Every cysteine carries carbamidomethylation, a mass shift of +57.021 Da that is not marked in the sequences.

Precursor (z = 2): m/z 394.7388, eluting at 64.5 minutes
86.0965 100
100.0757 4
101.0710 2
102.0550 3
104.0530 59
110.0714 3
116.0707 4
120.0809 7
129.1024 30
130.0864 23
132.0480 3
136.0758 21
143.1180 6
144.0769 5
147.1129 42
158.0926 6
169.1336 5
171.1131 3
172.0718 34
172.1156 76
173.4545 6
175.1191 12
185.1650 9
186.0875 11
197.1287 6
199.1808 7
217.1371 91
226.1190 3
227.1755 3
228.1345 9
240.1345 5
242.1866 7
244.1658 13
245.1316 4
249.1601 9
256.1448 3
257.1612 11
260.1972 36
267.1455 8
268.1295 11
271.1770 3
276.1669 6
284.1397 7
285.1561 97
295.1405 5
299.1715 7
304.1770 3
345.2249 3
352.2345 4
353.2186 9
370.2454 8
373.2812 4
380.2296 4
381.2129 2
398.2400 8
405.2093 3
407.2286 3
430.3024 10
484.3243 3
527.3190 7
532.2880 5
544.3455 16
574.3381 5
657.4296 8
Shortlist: {"MINGLLK": "70%", "MINGLIK": "25%"}
Neutral mass: 787.463 Da
Fragment matches, taking the likeliest candidate: 147.1129 y1, 260.1972 y2, 373.2812 y3, 430.3024 y4, 544.3455 y5, 657.4296 y6, 245.1316 b2, 129.1024 y1-H2O, 130.0864 y1-NH3, 242.1866 y2-H2O, 527.3190 y5-NH3, 217.1371 a2, 143.1180 int(GL-CO), 144.0769 int(NG-CO), 171.1131 int(GL), 172.0718 int(NG), 199.1808 int(LL-CO), 227.1755 int(LL), 228.1345 int(IN), 285.1561 int(ING), 398.2400 int(INGL), 86.0965 imm(L/I), 104.0530 imm(M)

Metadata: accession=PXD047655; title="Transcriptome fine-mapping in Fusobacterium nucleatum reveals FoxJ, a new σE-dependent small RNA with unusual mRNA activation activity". Species: Fusobacterium nucleatum subsp. nucleatum ATCC 23726. Conditions of this sample: strain: ATCC 23726; material: cells; genome: NZ_CP028109.1. Proteins were digested with trypsin. The mass spectrometer used was Orbitrap Fusion, with HCD as the fragmentation method.